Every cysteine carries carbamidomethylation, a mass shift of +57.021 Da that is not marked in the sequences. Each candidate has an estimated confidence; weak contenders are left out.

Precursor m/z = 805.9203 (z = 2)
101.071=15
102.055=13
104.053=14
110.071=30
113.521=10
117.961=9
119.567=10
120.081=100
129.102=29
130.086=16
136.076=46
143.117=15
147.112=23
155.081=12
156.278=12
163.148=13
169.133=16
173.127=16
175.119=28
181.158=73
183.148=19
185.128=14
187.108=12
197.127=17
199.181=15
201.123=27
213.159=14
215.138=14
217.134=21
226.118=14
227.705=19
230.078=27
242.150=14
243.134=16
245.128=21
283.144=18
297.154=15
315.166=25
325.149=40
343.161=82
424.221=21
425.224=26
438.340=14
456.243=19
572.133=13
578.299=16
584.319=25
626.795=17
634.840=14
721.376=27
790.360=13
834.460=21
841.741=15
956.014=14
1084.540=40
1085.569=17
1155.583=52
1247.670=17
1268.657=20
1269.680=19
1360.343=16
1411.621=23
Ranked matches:
1. (+27.99)-NSLLASYIHYVFR [moderate, 80%]
2. NS(+27.99)LLASYIHYVFR [very low, 5%]
The fragments leave the site open.
Species: Homo sapiens
Precursor neutral mass: 1609.826 Da
Assignments (top candidate): 110.07 imm H, 120.08 imm F, 136.08 imm Y, 173.13 int(SL-CO), 175.12 y1, 185.13 int(LA), 201.12 int(SL), 230.08 b2, 315.17 a3, 325.15 b3-H2O, 343.16 b3, 456.24 b4, 578.30 y9++, 584.32 y4, 634.84 y10++, 721.38 y5, 834.46 y6, 1155.58 y9

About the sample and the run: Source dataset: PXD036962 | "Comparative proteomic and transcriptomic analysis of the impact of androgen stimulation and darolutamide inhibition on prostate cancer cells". Sampled organism(s): Homo sapiens. Recorded for this sample: strain: VCaP; material: prostate cancer cell line. Digestion was done with trypsin. These are HCD spectra acquired on Q Exactive Plus.